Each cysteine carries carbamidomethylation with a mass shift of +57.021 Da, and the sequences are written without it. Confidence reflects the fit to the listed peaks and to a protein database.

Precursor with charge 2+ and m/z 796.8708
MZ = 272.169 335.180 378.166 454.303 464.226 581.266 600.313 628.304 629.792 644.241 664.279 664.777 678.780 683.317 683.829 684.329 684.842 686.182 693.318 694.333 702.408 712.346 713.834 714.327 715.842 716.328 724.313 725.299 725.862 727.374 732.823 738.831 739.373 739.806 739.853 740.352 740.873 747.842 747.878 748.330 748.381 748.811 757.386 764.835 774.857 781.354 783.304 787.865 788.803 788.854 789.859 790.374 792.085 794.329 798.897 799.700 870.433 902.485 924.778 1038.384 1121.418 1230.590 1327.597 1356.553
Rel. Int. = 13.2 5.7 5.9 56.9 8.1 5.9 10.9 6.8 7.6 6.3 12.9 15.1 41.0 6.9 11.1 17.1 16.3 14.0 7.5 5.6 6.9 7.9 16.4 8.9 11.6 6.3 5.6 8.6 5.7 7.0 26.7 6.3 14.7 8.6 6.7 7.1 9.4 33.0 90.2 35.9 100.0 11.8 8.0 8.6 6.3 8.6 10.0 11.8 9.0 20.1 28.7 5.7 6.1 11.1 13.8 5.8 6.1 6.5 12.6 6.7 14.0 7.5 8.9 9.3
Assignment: KHS(+79.97)EEAEFTPPLK 99%
PTMs: phosphorylation on S3 | Molecular formula: C68H106N17O25P | Theoretical neutral mass: 1591.7283 Da | Mass error: -0.8 ppm | Backbone bonds with an ion: 6 of 12 | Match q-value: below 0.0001 | Protein match: DNA-directed RNA polymerase I subunit RPA43 (POLR1F, Q3B726) | Protein positions: 314-326 | Protein's organism: Homo sapiens
Peaks accounted for: 454.30 = y4, 702.41 = y6 +FT, 902.49 = y8 +AE, 1327.60 = y11 +S(+79.97)EE, 732.82 = y12(2+) +H, 1038.38 = b8, 683.83 = y12-H3PO4(2+), 724.31 = y12-NH3(2+), 335.18 = b3-H3PO4, 464.23 = b4-H3PO4, 1121.42 = b9-H2O, 747.88 = precursor-H3PO4(2+), 787.87 = precursor-H2O(2+), 378.17 = int EFT, 684.33 = y12-H3PO4(2+) iso1, 748.38 = precursor-H3PO4(2+) iso1

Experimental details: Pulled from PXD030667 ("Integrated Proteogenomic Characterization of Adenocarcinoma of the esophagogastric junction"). Source species: Homo sapiens. Proteolysis was carried out with trypsin. Source instrument: autoflex.